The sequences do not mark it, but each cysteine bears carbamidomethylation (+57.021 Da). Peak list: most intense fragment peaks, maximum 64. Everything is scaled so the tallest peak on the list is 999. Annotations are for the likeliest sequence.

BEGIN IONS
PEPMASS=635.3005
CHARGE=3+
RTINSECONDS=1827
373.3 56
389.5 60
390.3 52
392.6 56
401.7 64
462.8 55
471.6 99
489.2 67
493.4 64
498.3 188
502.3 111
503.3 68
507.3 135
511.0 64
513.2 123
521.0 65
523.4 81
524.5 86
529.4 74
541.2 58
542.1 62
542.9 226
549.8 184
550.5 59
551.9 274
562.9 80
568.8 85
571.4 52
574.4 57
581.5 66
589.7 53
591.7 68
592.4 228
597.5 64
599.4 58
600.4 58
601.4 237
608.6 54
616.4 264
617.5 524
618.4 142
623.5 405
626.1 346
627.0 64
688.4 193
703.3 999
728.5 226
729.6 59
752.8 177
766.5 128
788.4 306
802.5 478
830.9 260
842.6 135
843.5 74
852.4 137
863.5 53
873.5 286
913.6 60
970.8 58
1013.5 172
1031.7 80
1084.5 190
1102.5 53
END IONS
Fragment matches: 373.3 y3, 502.3 y4, 616.4 y5, 703.3 y6, 802.5 y7, 688.4 y13++, 752.8 y14++, 788.4 y15++, 852.4 y16++, 568.8 y16+++, 529.4 b5, 1102.5 b11, 551.9 b11++, 601.4 b12++, 766.5 b15++, 830.9 b16++, 1084.5 b11-H2O, 542.9 b11-H2O++, 507.3 b10-H2O++ or y10-H2O++, 592.4 b12-H2O++ or y17+++, 873.5 y8 or b8, 1013.5 b10-H2O or y10-H2O, 1031.7 y10 or b10
Possible identities:
1. EAQAETDKSAAVSNEEPK, firm
Mods: none; Elemental formula: C77H126N22O34; Theoretical neutral mass: 1902.8807 Da; Precursor error: -0.5 ppm; Backbone bonds with an ion: 10 of 17; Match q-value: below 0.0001; Organism: Staphylococcus aureus; Measured neutral mass: 1902.880 Da; Order taken from the database: E1-A2, T6-A11, P17-K18

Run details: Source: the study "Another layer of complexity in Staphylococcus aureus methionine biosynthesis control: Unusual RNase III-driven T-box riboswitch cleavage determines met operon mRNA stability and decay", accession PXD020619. The sample was taken from Staphylococcus aureus subsp. aureus str. Newman. Protease used: trypsin. Fragmentation mode: CID. Fragment m/z values are accurate only to about 0.5.